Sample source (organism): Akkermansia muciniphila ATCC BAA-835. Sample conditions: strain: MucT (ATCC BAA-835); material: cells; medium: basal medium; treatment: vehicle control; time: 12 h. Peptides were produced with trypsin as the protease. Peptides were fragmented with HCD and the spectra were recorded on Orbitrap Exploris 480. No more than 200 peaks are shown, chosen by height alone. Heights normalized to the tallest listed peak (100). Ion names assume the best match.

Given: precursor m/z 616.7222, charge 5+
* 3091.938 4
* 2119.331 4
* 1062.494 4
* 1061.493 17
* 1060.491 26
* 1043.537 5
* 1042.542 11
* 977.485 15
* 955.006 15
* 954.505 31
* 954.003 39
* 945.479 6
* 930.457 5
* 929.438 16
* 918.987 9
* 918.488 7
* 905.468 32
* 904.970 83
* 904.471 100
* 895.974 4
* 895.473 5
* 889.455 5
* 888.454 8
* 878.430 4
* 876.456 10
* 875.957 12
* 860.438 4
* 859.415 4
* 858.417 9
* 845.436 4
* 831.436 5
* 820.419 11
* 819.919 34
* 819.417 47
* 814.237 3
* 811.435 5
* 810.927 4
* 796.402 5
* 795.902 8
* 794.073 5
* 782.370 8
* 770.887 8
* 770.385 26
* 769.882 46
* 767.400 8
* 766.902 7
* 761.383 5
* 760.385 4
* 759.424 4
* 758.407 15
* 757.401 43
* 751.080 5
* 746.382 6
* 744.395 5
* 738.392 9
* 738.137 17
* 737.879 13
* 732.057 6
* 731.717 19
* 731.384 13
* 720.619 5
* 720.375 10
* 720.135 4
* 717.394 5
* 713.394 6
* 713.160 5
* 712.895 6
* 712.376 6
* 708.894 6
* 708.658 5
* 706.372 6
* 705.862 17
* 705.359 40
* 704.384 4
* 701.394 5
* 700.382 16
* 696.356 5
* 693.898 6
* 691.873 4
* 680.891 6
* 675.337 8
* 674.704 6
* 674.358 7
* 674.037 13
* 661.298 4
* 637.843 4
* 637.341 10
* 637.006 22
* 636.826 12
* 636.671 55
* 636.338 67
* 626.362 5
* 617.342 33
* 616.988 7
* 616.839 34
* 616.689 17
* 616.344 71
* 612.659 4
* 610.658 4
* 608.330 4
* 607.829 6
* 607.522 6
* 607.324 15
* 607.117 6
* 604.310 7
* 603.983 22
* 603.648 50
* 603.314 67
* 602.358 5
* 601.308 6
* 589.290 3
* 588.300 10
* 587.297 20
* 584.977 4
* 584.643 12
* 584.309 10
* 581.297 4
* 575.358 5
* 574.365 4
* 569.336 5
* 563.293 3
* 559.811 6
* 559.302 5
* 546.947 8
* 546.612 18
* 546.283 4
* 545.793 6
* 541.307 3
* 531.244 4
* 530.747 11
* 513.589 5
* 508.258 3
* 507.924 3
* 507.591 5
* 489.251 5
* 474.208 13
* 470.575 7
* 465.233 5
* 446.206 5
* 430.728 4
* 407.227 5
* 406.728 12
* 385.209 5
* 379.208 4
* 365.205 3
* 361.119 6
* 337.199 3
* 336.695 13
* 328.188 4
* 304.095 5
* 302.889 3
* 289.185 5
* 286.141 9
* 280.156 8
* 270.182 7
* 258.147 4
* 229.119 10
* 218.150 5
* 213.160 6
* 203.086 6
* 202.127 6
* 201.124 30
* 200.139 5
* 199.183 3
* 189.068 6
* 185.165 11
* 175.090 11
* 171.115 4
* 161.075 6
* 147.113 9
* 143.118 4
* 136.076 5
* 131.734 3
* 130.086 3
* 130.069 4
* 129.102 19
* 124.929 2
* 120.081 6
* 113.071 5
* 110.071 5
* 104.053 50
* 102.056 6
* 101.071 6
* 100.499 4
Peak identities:
- 147.113: y1 +K
- 218.150: y2 +A
- 289.185: y3 +A
- 546.283: y5 +EQ
- 675.337: y6 +E
- 601.308: y11++
- 705.359: y13++ +HA
- 470.575: y13+++
- 769.882: y14++ +E
- 513.589: y14+++
- 819.417: y15++ +V
- 546.612: y15+++
- 875.957: y16++ +L
- 584.309: y16+++
- 954.003: y18++ +VG
- 636.338: y18+++
- 674.037: y19+++ +I
- 712.376: y20+++ +D
- 731.384: y21+++ +G
- 794.073: y23+++ +GM
- 203.086: b2 +MA
- 474.208: b4 +DR
- 587.297: b5 +I
- 700.382: b6 +L
- 757.401: b7 +G
- 379.208: b7++
- 888.454: b8 +M
- 945.479: b9 +G
- 1060.491: b10 +D
- 530.747: b10++
- 636.826: b12++ +IV
- 904.471: b17++
- 603.314: b17+++
- 674.358: b20+++ +AAA
- 845.436: b24+++
- 129.102: y1-H2O
- 130.086: y1-NH3
- 200.139: y2-H2O
- 201.124: y2-NH3
- 696.356: y13-H2O++
- 895.473: b17-H2O++
- 175.090: a2
- 559.302: a5
- 161.075: int(GM-CO)
- 185.165: int(IV-CO)
- 189.068: int(GM)
- 213.160: int(IV)
- 229.119: int(DI)
- 270.182: int(IVG)
- 286.141: int(GDI)
- 304.095: int(MGD)
- 328.188: int(DIV)
- 361.119: int(GMGD)
- 385.209: int(GDIV)
- 101.071: immonium Q
- 102.056: immonium E
- 104.053: immonium M
- 110.071: immonium H
- 202.127: y2-NH3 iso1
- 531.244: b10++ iso1
- 546.947: y15+++ iso1
- 584.643: y16+++ iso1
- 584.977: y16+++ iso2
- 588.300: b5 iso1
- 603.648: b17+++ iso1
- 603.983: b17+++ iso2
- 636.671: y18+++ iso1
- 637.006: y18+++ iso2
- 637.341: y18+++ iso3
- 705.862: y13++ iso1
- 731.717: y21+++ iso1
- 732.057: y21+++ iso2
- 758.407: b7 iso1
- 770.385: y14++ iso1
- 770.887: y14++ iso2
- 819.919: y15++ iso1
- 820.419: y15++ iso2
- 876.456: y16++ iso1
- 889.455: b8 iso1
- 895.974: b17-H2O++ iso1
- 904.970: b17++ iso1
- 905.468: b17++ iso2
- 954.505: y18++ iso1
- 955.006: y18++ iso2
- 1061.493: b10 iso1
- 1062.494: b10 iso2
Top hit: MADRILGMGDIVGLVEHAAARIDEEQAAK
Certainty: 99%
Other contenders: -
PTMs: none; Calculated mass: 3078.5590 Da; Order taken from the database: M1-A2, D3-R4, R21-D23, E25-Q26